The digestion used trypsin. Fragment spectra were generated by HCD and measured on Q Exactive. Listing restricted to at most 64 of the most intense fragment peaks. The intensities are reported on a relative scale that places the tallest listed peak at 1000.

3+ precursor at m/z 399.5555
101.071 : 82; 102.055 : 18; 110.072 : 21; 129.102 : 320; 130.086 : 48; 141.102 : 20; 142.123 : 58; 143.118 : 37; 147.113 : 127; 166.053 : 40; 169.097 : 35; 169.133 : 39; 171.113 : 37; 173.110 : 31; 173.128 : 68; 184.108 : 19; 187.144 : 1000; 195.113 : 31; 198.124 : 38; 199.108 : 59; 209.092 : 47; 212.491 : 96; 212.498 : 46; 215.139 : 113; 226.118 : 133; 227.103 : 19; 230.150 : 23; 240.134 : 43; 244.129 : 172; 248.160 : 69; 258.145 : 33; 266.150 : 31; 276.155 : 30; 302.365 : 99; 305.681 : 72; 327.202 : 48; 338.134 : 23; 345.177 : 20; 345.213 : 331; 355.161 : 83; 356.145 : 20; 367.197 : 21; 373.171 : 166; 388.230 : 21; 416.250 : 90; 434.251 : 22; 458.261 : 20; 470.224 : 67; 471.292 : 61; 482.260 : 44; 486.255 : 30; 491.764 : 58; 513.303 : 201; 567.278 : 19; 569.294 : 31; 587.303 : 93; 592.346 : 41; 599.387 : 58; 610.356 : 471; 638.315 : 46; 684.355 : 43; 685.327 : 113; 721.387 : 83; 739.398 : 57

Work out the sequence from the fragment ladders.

Converting the precursor at m/z 399.5555 (3+) to neutral mass gives 1195.645 Da.

Beginning at water plus a proton (19.018), read the y ions from the C-terminus:
y1 147.113: +128.095 = K
y2 248.160: +101.047 = T
y3 345.213: +97.053 = P
y4 416.250: +71.037 = A
y5 513.303: +97.053 = P
y6 610.356: +97.053 = P
y7 739.398: +129.042 = E
How far from the last y ion to MH+? 457.25 = a gap, left open

b ladder, read from the N-terminal end, beginning with a proton (1.007):
b2 215.139: +214.132 = a gap that could be L/I + T
b4 458.261: +243.122 = a gap that could be D + K, or R + S
b5 587.303: +129.042 = E
b6 684.355: +97.052 = P

The steps fix (214.132 Da)(243.122 Da)EPPAPTK, where a mass stands for residues that they leave open.

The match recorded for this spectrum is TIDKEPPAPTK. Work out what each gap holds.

The gap of 214.132 is TI, calculated 214.132.
The gap of 243.122 is DK, calculated 243.122.
The peptide's calculated mass is 1195.645 Da.

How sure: 99%
Labelled peaks: 102.06 = immonium E, 129.10 = y1-H2O, 130.09 = y1-NH3, 141.10 = PA-CO internal, 147.11 = y1, 169.10 = PA internal, 171.11 = PT-CO internal, 173.11 = y3++, 187.14 = a2, 195.11 = PP internal, 199.11 = PT internal, 209.09 = EP-H2O internal, 215.14 = b2, 227.10 = EP internal, 230.15 = y2-H2O, 240.13 = KE-H2O internal, 244.13 = DK internal, 248.16 = y2, 258.15 = KE internal, 266.15 = PPA internal, 305.68 = y6++, 327.20 = y3-H2O, 345.21 = y3, 355.16 = DKE-H2O internal, 367.20 = PAPT internal, 373.17 = DKE internal, 416.25 = y4, 434.25 = y8++, 458.26 = b4, 470.22 = DKEP internal, 486.26 = IDKE internal, 491.76 = y9++, 513.30 = y5, 569.29 = b5-H2O, 587.30 = b5, 592.35 = y6-H2O, 610.36 = y6, 684.36 = b6, 721.39 = y7-H2O, 739.40 = y7